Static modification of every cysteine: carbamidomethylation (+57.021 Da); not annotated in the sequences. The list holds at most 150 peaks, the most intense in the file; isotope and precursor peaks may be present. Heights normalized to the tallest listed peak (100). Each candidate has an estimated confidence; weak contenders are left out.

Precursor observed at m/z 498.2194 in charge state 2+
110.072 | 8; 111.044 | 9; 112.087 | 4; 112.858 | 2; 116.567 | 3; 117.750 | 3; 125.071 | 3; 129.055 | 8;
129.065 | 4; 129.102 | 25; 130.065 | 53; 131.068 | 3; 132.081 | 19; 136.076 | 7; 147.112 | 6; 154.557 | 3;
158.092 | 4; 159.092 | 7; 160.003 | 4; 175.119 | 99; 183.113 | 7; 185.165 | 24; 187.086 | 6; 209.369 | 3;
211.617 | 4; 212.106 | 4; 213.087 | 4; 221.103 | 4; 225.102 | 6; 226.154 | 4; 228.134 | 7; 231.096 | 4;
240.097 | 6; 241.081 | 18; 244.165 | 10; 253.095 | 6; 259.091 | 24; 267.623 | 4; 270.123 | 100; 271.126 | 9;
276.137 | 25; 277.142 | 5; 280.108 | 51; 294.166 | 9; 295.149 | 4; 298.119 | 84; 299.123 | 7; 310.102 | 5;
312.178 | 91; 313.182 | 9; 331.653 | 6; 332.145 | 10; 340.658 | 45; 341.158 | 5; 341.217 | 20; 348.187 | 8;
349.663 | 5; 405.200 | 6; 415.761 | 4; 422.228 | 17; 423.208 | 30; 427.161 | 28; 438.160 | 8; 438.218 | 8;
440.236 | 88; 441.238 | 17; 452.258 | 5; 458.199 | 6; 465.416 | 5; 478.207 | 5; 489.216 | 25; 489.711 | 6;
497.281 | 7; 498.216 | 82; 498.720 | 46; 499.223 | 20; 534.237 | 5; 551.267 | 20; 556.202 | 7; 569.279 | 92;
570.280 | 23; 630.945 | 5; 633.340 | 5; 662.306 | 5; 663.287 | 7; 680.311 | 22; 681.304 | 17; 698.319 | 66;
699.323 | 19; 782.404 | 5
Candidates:
1. [-17.0265]-QWEEQHR (very high)
Mods: cyclisation to pyroglutamate on the N-terminus; Elemental formula: C43H58N14O14; Calculated monoisotopic mass: 994.4257 Da; Explained intensity: 75%; Bonds covered: 5 of 6; Protein match: E3 ubiquitin-protein ligase RNF31 (RNF31, Q96EP0); Location: 831-837; Taxon: Homo sapiens; Order not shown by the fragments: Q1-W2
Marked peaks: {"110.072": "H immonium", "112.087": "R-NH3 immonium", "158.092": "y1-NH3", "159.092": "W immonium", "175.119": "y1", "231.096": "internal EE-CO", "241.081": "internal EE-H2O", "259.091": "internal EE", "270.123": "a2", "271.126": "a2 13C", "276.137": "y4-H2O++", "280.108": "b2-H2O", "294.166": "y2-H2O", "295.149": "y2-NH3", "298.119": "b2", "299.123": "b2 13C", "312.178": "y2", "313.182": "y2 13C", "340.658": "y5-H2O++", "341.158": "y5-H2O++ 13C", "349.663": "y5++", "422.228": "y3-H2O", "423.208": "y3-NH3", "427.161": "b3", "440.236": "y3", "441.238": "y3 13C", "489.216": "parent-H2O++", "489.711": "parent-NH3++", "498.216": "parent++", "498.720": "parent++ 13C", "499.223": "parent++ 13C2", "551.267": "y4-H2O", "556.202": "b4", "569.279": "y4", "570.280": "y4 13C", "680.311": "y5-H2O", "698.319": "y5", "699.323": "y5 13C"}

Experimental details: The analysed material came from Homo sapiens. The digestion used trypsin. Precursor fragmentation: HCD.